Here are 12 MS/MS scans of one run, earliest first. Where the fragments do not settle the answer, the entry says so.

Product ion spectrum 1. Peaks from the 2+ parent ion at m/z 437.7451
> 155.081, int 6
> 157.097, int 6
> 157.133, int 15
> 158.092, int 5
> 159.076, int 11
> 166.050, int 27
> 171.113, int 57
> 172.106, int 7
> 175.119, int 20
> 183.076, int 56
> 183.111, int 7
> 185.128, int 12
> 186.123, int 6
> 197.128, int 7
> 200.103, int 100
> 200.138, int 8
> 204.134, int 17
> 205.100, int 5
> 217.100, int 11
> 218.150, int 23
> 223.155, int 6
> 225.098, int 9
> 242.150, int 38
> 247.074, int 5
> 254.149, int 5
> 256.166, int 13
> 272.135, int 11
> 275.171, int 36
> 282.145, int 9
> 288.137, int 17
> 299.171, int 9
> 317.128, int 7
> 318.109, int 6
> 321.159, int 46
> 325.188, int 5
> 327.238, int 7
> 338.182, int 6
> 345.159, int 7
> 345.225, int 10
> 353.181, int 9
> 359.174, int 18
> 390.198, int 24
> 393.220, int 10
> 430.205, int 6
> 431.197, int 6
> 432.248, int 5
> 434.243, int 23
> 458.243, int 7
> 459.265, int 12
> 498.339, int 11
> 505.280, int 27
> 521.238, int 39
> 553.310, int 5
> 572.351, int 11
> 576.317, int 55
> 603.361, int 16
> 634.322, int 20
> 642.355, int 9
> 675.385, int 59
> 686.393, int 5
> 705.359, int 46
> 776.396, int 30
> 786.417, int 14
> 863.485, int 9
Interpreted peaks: none
Peptide candidates: unknown
Part of the spectrum fits: VAAIMDAGK, charge 2, m/z 438.24; its peaks: b2 171.113, y2 204.134, b3 242.150, y3 275.171, y4 390.198, y5 521.238, y6 634.322, y7 705.359, y8 776.396

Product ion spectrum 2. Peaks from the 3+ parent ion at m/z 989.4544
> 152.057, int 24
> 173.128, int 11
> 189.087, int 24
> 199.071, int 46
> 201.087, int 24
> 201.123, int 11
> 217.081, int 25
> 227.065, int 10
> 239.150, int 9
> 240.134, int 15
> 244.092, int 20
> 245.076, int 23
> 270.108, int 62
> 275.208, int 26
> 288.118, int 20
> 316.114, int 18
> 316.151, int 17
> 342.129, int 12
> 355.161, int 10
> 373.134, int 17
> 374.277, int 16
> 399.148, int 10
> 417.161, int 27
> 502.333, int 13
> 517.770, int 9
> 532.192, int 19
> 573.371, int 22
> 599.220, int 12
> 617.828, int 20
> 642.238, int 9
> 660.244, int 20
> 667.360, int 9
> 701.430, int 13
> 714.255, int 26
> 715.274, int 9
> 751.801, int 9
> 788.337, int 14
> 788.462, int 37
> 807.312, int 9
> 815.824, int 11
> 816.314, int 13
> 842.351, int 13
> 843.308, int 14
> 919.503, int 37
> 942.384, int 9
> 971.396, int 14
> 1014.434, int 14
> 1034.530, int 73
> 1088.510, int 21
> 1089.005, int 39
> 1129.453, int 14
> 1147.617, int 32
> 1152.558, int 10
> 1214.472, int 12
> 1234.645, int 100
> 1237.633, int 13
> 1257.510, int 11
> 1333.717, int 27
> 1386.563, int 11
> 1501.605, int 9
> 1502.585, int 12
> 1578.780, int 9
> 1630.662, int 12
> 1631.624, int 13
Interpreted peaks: none
Peptide candidates: no peptide assigned
Part of the spectrum fits: DTAEDQKPEDQEDEVSLDMSQAQVKK, charge 3, m/z 988.45; its peaks: b2 217.081, y2 275.208, b3 288.118, y3 374.277, b4 417.161, y4 502.333, b5 532.192, y5 573.371, b6 660.244, y6 701.430, b7 788.337, y7 788.462, y8 919.503, b9 1014.434, y9 1034.530, y10 1147.617, y11 1234.645, y12 1333.717, b12 1386.563

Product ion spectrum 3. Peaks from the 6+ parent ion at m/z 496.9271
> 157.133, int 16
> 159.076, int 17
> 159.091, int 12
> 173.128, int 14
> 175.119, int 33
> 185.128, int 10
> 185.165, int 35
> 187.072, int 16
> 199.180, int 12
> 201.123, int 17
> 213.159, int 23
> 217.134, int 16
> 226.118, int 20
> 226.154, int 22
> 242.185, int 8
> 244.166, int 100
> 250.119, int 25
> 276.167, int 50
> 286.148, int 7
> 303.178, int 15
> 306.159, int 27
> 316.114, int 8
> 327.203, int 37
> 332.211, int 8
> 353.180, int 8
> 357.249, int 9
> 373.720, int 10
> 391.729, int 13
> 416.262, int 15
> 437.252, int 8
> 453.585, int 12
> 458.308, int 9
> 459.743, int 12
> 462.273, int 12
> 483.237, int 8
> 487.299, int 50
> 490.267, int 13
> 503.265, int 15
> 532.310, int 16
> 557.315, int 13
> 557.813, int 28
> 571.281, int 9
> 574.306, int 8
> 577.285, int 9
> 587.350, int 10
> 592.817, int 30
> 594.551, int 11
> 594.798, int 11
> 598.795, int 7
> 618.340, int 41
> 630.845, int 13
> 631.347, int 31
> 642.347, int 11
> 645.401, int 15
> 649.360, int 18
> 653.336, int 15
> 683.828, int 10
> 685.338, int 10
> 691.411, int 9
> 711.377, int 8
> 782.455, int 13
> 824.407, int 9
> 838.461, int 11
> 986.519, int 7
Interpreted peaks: none
Peptide candidates: none found

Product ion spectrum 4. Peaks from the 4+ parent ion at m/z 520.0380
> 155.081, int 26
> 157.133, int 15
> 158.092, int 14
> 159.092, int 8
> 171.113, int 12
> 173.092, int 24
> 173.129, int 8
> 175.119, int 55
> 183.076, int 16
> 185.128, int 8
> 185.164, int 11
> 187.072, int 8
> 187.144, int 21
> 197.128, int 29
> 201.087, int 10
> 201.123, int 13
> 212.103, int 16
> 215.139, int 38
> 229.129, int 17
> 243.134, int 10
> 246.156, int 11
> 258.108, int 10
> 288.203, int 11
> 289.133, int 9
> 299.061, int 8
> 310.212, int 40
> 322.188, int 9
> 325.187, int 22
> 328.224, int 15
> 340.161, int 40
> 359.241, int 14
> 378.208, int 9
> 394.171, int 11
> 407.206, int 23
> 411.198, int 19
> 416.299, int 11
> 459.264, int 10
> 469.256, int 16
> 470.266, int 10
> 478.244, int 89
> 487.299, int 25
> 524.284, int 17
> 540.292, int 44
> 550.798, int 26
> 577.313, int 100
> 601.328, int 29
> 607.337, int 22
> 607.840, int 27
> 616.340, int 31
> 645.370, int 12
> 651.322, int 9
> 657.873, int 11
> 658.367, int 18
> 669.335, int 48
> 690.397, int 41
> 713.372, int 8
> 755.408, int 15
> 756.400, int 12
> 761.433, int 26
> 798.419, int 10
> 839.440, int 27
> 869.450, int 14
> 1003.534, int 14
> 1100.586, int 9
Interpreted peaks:
| m/z | ion |
|---|---|
| 175.119 | y1 |
| 288.203 | y2 |
| 359.241 | y3 |
| 487.299 | y4 |
| 616.340 | y5 |
| 173.092 | b3²⁺ |
| 158.092 | y1-NH3 |
Peptide candidates:
* TDKIGDGKIFVSTVEQAIR: 90%
Theoretical neutral mass: 2076.1215 Da

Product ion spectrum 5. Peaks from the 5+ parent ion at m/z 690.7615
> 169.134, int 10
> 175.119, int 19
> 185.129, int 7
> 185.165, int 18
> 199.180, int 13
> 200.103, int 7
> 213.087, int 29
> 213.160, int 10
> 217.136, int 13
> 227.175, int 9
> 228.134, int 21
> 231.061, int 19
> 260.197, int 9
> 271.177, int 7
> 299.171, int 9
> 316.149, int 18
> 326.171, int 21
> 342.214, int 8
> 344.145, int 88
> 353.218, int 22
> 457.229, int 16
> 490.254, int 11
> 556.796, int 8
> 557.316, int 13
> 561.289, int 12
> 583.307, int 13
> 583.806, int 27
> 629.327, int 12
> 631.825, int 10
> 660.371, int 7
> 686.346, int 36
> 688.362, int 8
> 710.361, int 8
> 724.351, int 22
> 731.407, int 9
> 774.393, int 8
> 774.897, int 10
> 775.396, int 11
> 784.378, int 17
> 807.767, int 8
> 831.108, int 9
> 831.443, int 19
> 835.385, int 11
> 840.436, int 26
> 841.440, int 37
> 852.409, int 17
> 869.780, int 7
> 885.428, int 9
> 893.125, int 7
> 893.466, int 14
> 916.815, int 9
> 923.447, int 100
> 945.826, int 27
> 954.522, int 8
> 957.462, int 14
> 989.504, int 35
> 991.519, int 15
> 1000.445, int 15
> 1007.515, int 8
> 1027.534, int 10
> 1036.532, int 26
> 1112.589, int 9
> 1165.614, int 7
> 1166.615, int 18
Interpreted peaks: none
Peptide candidates: none found

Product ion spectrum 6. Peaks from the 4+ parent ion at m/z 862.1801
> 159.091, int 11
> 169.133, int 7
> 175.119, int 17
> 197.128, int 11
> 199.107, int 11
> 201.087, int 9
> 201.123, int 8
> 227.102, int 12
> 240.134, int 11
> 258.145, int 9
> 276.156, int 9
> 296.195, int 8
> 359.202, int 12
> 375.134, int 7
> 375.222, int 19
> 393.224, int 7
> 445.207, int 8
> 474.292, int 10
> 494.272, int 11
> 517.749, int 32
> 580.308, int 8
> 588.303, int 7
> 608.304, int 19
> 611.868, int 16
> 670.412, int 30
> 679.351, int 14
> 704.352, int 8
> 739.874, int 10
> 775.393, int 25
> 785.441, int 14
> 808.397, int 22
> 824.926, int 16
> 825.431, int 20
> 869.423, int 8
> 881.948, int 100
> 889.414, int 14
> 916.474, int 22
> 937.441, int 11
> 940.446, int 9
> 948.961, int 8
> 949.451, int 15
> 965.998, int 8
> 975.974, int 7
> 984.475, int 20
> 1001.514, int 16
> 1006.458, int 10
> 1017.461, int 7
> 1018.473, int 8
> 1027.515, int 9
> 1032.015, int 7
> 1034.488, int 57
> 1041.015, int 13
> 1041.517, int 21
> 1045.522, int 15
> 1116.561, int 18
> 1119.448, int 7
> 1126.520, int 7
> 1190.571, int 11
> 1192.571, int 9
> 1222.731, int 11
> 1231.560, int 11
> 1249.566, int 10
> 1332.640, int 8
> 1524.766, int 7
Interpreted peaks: none
Peptide candidates: no peptide assigned
Part of the spectrum fits: EVELHPEDAGLPVHPFEAIIGGTPEENATAFR, charge 4, m/z 861.43; its peaks: y1 175.119, y3 393.224, y4 494.272, b5 608.304, y6 679.351, y7 808.397, y8 937.441, y9 1034.488, b11 1190.571

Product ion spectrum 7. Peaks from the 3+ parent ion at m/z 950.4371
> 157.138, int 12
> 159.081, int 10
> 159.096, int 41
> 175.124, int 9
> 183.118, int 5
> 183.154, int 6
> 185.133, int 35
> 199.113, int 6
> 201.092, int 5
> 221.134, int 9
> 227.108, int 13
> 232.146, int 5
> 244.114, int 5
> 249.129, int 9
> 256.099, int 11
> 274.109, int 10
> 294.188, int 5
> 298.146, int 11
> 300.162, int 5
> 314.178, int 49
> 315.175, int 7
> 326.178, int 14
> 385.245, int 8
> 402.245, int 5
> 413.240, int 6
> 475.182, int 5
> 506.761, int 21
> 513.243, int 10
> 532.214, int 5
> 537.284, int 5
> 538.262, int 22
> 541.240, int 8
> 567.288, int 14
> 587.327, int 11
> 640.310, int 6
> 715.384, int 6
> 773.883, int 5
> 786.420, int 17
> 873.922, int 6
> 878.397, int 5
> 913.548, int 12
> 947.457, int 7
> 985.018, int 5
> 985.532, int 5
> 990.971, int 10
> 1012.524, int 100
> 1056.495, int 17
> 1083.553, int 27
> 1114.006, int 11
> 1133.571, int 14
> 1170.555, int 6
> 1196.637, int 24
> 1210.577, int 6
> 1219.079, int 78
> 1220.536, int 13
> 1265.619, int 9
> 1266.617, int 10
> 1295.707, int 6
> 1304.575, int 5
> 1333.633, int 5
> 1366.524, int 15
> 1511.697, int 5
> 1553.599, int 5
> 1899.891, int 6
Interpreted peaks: none
Peptide candidates: unassigned

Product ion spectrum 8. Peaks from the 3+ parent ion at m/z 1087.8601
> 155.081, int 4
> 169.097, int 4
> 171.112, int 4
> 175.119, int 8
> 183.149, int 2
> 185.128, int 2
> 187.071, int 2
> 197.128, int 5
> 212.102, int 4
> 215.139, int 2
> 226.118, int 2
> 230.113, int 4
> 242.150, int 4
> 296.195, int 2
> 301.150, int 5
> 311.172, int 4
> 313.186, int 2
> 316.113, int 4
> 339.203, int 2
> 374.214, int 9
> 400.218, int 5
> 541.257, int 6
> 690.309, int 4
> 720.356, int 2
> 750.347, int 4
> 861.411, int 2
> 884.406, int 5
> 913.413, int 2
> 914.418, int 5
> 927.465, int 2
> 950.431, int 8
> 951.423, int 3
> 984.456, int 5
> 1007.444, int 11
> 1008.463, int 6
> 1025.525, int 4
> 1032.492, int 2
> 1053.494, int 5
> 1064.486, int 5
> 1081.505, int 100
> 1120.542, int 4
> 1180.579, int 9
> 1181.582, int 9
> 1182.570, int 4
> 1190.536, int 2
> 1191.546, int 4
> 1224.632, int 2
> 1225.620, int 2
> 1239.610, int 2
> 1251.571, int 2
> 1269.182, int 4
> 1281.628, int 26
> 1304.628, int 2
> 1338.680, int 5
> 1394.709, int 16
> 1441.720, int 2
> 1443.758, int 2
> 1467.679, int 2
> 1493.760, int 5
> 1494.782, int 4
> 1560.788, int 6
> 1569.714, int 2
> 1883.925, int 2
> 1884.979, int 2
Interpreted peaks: none
Peptide candidates: unknown
Part of the spectrum fits: MKETAESYLGEEVTQAVITVPAYFNDAQR, charge 3, m/z 1087.52; its peaks: y1 175.119, y3 374.214, b6 690.309, y7 913.413, y8 984.456, b9 1053.494, y9 1081.505, y10 1180.579, y11 1281.628, y12 1394.709

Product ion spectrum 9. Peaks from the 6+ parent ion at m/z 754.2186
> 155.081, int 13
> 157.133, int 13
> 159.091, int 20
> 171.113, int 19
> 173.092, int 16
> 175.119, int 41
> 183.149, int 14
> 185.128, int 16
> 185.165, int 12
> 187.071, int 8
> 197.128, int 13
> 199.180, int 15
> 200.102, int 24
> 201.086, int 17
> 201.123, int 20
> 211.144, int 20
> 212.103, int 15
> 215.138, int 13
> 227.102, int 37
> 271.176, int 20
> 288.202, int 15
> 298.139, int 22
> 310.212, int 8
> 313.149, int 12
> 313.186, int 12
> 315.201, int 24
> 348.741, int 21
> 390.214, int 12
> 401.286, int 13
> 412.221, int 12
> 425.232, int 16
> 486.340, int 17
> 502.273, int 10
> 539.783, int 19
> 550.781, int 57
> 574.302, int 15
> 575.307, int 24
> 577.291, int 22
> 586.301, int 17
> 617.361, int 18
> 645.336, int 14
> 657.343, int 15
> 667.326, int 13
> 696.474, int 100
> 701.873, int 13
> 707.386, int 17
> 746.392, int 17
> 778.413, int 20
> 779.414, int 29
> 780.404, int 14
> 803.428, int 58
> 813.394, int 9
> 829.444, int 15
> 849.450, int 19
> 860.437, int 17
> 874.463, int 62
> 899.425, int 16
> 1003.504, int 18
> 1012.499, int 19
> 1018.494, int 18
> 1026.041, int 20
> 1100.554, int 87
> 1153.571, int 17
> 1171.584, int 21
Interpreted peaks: none
Peptide candidates: no peptide assigned

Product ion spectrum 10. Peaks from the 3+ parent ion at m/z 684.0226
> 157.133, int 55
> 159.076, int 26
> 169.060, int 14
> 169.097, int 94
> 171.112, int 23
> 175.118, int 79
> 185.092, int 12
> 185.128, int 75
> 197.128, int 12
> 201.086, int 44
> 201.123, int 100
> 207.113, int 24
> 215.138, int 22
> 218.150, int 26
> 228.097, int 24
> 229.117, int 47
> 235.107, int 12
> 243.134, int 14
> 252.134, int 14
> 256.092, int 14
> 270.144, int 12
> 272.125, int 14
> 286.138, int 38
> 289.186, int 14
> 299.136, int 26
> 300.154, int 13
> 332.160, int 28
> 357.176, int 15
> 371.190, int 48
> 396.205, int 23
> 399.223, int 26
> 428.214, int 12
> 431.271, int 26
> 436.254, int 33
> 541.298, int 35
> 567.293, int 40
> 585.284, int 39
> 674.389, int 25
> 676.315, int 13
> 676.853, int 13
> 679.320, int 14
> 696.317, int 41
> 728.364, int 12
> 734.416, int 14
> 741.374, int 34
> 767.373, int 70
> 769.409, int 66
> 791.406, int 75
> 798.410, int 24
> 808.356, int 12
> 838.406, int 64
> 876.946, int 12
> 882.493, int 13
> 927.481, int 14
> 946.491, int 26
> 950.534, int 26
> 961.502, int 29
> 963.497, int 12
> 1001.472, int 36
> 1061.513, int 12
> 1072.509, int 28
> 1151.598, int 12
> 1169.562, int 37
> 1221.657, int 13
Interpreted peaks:
| m/z | ion |
|---|---|
| 175.118 | y1 |
| 676.853 | y12²⁺ |
| 741.374 | y13²⁺ |
| 961.502 | y17²⁺ |
| 371.190 | b3 |
Peptide candidates:
* QLETPEATSTHVPIPHHR: 30%
Further peaks fit a co-eluting peptide: LAADLGIDIPAYAAEMFAAK, charge 3, m/z 684.36; its peaks: b2 185.128, y2 218.150, y3 289.186, y4 436.254, b6 541.298, y5 567.293, y7 767.373, b8 769.409, y8 838.406, b9 882.493, y9 1001.472, y10 1072.509, y11 1169.562

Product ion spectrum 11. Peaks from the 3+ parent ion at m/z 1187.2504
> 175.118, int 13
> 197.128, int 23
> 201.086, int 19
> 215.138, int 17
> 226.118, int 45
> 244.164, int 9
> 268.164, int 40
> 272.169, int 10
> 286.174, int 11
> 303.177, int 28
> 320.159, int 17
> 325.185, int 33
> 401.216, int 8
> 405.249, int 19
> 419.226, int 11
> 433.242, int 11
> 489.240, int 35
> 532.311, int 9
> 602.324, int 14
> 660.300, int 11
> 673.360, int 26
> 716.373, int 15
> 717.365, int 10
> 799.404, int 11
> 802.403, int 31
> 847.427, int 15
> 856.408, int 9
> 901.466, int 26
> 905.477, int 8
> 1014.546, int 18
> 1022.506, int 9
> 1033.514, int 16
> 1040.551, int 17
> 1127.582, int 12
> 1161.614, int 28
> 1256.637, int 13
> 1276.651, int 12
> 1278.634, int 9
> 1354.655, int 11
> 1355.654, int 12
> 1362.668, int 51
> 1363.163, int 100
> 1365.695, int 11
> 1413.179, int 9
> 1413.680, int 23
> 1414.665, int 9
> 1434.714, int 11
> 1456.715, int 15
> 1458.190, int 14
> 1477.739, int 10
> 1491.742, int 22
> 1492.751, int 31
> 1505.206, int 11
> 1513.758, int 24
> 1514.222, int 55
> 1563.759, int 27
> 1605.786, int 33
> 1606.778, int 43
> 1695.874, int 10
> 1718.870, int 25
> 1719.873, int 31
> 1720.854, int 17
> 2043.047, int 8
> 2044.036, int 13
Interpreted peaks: none
Peptide candidates: not identified

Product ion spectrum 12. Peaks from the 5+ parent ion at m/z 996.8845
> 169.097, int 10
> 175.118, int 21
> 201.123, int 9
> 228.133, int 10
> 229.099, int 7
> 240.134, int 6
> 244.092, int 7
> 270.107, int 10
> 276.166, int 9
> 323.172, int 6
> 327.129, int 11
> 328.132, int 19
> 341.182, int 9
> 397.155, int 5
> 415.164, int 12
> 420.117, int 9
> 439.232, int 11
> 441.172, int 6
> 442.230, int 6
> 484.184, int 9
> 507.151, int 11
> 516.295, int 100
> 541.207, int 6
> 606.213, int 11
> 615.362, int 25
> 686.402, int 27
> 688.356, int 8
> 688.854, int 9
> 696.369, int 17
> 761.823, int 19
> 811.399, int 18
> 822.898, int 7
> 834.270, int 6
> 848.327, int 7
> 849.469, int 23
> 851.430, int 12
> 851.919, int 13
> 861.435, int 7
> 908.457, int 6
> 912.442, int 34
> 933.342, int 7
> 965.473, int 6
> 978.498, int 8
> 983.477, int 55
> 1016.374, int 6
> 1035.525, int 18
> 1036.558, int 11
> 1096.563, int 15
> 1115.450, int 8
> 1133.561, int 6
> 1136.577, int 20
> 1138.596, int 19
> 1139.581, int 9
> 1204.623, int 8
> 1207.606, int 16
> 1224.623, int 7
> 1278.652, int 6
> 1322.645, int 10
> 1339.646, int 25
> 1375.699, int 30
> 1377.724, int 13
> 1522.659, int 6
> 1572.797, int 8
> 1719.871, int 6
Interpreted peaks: none
Peptide candidates: no peptide assigned

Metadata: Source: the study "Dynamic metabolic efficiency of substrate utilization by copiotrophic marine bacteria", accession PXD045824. Species listed for the study: Alteromonas macleodii and Ruegeria pomeroyi DSS-3. Experimental condition: strain: DSS-3; material: cells; medium: glucose + acetate. Enzyme: trypsin. Spectra from Orbitrap Fusion.